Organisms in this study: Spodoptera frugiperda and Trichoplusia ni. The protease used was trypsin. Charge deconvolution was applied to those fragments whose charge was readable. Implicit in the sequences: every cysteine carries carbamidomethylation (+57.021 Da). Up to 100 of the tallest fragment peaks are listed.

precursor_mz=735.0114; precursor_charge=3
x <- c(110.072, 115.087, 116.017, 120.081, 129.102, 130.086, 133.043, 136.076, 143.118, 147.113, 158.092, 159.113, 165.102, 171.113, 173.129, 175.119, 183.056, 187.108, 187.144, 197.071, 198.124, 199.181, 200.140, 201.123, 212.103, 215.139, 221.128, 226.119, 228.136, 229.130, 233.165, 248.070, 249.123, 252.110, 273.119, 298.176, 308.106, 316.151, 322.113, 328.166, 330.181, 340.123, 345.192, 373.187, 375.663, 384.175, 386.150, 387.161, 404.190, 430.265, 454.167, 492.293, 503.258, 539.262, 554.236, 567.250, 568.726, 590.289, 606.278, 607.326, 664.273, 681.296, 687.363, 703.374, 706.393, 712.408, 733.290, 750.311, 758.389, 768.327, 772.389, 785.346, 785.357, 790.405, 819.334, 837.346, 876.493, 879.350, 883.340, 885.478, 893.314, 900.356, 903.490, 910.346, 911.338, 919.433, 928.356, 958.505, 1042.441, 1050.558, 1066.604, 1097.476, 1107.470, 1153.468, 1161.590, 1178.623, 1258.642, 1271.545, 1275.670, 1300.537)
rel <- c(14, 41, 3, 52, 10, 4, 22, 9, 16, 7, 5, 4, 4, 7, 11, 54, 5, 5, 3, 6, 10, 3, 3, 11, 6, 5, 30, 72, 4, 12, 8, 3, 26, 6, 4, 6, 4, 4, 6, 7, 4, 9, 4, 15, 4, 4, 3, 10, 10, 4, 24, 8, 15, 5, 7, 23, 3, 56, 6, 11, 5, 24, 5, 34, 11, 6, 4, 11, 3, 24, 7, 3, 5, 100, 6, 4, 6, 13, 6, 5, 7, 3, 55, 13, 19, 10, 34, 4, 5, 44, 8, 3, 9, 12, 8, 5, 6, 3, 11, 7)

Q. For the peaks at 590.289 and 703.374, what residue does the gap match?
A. The difference is 113.085, which corresponds to leucine or isoleucine (L/I), residue mass 113.084.

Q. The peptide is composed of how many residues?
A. Peptide length = 19 residues.

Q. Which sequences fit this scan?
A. SDHNLNSCPQFLSLSVNDR 0.99

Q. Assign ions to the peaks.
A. 175.119 -> y1; 404.190 -> y3; 503.258 -> y4; 590.289 -> y5; 703.374 -> y6; 790.405 -> y7; 903.490 -> y8; 1050.558 -> y9; 1178.623 -> y10; 1275.670 -> y11; 340.123 -> b3; 454.167 -> b4; 567.250 -> b5; 681.296 -> b6; 768.327 -> b7; 928.356 -> b8; 1153.468 -> b10; 1300.537 -> b11; 158.092 -> y1-NH3; 273.119 -> y2-NH3; 387.161 -> y3-NH3; 772.389 -> y7-H2O; 885.478 -> y8-H2O; 1161.590 -> y10-NH3; 1258.642 -> y11-NH3; 322.113 -> b3-H2O; 664.273 -> b6-NH3; 750.311 -> b7-H2O; 375.663 -> b7-H2O 2+; 910.346 -> b8-H2O; 911.338 -> b8-NH3; 568.726 -> b10-NH3 2+; 159.113 -> int. SV-CO; 173.129 -> int. LS-CO; 187.108 -> int. SV; 198.124 -> int. PQ-CO; 200.140 -> int. NL-CO; 201.123 -> int. LS; 226.119 -> int. PQ; 228.136 -> int. NL; 248.070 -> int. SC; 252.110 -> int. HN; 373.187 -> int. PQF; 386.150 -> int. CPQ; 110.072 -> imm H; 120.081 -> imm F; 133.043 -> imm C(cam)

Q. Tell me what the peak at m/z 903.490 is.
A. Ion y8 is the peak at m/z 903.490: the last 8 residues (LSLSVNDR), charge 1+.

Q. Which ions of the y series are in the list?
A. y1, y3, y4, y5, y6, y7, y8, y9, y10 and y11.